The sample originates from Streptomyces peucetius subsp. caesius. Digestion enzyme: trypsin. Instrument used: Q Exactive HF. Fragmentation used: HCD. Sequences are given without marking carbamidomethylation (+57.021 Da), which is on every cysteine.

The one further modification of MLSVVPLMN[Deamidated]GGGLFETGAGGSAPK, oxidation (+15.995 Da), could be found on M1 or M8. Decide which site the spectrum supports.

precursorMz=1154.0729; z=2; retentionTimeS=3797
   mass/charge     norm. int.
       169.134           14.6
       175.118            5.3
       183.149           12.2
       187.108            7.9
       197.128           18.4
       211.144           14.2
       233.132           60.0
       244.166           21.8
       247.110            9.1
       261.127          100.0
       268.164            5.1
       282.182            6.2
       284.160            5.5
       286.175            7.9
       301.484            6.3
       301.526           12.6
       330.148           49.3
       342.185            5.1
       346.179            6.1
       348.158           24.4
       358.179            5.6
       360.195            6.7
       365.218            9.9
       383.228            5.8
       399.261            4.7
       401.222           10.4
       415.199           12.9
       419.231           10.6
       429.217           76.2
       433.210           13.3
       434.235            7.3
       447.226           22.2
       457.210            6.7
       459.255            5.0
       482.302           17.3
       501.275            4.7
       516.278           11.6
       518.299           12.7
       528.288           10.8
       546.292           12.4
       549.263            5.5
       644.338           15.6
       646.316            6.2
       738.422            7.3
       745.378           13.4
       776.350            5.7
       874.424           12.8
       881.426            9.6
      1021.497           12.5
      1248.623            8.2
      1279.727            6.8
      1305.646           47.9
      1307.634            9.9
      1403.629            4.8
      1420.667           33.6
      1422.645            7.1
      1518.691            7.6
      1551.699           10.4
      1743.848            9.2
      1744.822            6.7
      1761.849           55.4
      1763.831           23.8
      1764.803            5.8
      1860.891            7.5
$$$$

The peptide is M[Oxidation]LSVVPLMN[Deamidated]GGGLFETGAGGSAPK; the site is M1. With the modification on M1 there is a fit to b2+ at 261.127, b3+ at 348.158 and y19+ at 1761.849; with it on M8 there is not.

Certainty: 99%
Assignments: 183.15 (int(PL-CO)) | 187.11 (int(SV)) | 197.13 (b2-CH4SO+) | 211.14 (int(PL)) | 233.13 (a2+) | 244.17 (y2+) | 261.13 (b2+) | 268.16 (int(SVV-H2O)) | 284.16 (b3-CH4SO+) | 286.18 (int(SVV)) | 330.15 (b3-H2O+) | 342.19 (int(PLM)) | 348.16 (b3+) | 383.23 (b4-CH4SO+) | 399.26 (int(LSVV)) | 419.23 (a4+) | 429.22 (b4-H2O+) | 447.23 (b4+) | 457.21 (int(PLMN[Deamidated])) | 459.26 (y5+) | 516.28 (y6+) | 518.30 (a5+) | 528.29 (b5-H2O+) | 546.29 (b5+) | 644.34 (y8+) | 738.42 (b7-H2O+) | 745.38 (y9+) | 776.35 (y17++) | 874.42 (y10+) | 881.43 (y19++) | 1021.50 (y11+) | 1248.62 (y14+) | 1305.65 (y15+) | 1403.63 (y16-NH3+) | 1420.67 (y16+) | 1551.70 (y17+) | 1743.85 (y19-H2O+) | 1744.82 (y19-NH3+) | 1761.85 (y19+) | 1860.89 (y20+)